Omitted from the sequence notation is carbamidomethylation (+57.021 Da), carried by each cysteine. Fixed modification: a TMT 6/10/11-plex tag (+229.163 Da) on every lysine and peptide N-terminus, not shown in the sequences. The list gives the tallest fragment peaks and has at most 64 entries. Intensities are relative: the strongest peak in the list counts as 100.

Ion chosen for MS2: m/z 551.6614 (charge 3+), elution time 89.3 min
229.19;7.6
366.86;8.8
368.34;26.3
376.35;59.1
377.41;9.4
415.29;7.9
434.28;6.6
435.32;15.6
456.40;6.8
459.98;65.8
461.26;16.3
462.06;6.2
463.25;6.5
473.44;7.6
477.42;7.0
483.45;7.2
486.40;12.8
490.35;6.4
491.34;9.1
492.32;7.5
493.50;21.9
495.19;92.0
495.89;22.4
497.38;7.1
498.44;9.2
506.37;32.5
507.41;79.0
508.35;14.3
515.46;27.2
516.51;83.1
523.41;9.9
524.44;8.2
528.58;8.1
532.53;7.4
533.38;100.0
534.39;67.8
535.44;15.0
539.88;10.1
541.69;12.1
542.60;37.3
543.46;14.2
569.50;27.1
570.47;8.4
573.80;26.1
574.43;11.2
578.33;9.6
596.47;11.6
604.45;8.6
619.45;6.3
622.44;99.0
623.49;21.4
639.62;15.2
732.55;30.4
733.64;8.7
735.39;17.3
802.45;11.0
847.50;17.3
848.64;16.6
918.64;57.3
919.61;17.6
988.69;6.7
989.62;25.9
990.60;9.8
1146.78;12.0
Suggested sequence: LLLYN(deam)ALDMK
P(correct): 99%
Alternatives: -
Formula: C71[13C]8H131N13[15N]2O20S; Error: -0.1 ppm; Bond coverage: 8 of 9; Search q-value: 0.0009; Precursor neutral mass: 1651.962 Da; Residues whose order the peaks leave open: L1-L2
Ion assignments:
376.35	y1
507.41	y2
622.44	y3
735.39	y4
368.34	y4++
461.26	y6++
542.60	y7++
456.40	b2
569.50	b3
732.55	b4
847.50	b5
918.64	b6
459.98	b6++
516.51	b7++
1146.78	b8
573.80	b8++
639.62	b9++
490.35	y2-NH3
604.45	y3-H2O
415.29	b5-H2O++
377.41	y1 isotope
508.35	y2 isotope
570.47	b3 isotope
623.49	y3 isotope
733.64	b4 isotope
919.61	b6 isotope

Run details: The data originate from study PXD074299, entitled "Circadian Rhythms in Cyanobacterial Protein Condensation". Origin (species): Synechococcus elongatus PCC 7942 = FACHB-805. Sample details: strain: PCC 7942; time: dawn; extract: soluble supernatant fraction. The proteins had been digested by trypsin. How were the spectra acquired? On Orbitrap Fusion Lumos, using CID. Low-resolution MS/MS; allow 0.5 m/z on fragment masses.